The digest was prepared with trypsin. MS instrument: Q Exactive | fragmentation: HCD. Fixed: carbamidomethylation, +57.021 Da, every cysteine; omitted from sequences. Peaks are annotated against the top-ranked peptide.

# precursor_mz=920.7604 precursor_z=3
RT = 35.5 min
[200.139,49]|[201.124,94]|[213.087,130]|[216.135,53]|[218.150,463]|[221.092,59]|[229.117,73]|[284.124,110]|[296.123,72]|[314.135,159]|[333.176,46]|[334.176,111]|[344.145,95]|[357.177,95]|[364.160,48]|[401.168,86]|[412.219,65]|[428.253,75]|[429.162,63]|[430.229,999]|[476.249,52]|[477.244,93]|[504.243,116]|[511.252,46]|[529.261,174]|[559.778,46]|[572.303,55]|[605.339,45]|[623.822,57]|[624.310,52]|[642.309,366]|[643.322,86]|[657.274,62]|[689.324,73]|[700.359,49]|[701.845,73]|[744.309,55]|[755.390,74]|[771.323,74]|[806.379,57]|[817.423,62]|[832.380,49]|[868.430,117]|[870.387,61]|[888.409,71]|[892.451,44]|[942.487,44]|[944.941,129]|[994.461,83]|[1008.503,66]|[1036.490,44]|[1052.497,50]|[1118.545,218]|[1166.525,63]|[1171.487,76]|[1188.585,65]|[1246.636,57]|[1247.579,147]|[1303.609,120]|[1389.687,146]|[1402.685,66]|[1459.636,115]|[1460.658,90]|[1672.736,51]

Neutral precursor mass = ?
The value is 2759.259 Da, the product of (m/z − 1.00728) and 3.

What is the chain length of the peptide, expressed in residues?
24 residues long.

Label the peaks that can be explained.
218.150 -> y_2; 333.176 -> y_3; 430.229 -> y_4; 642.309 -> y_6; 755.390 -> y_7; 892.451 -> y_8; 511.252 -> y_9++; 1118.545 -> y_10; 559.778 -> y_10++; 1246.636 -> y_11; 623.822 -> y_11++; 944.941 -> y_16++; 1052.497 -> y_18++; 806.379 -> y_21+++; 229.117 -> b_2; 344.145 -> b_3; 657.274 -> b_6; 744.309 -> b_7; 870.387 -> b_15++; 200.139 -> y_2-H2O; 412.219 -> y_4-H2O; 201.124 -> a_2; 213.087 -> int. DP; 216.135 -> int. SK; 284.124 -> int. PDA; 296.123 -> int. DPT-H2O; 314.135 -> int. DPT; 364.160 -> int. PEH; 401.168 -> int. PTDS; 429.162 -> int. DDPT; 477.244 -> int. PEHI; 529.261 -> int. PTDSK; 689.324 -> int. PEHIPD

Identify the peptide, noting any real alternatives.
1) IDDPTDSKPEDWDKPEHIPDPDAK (0.99)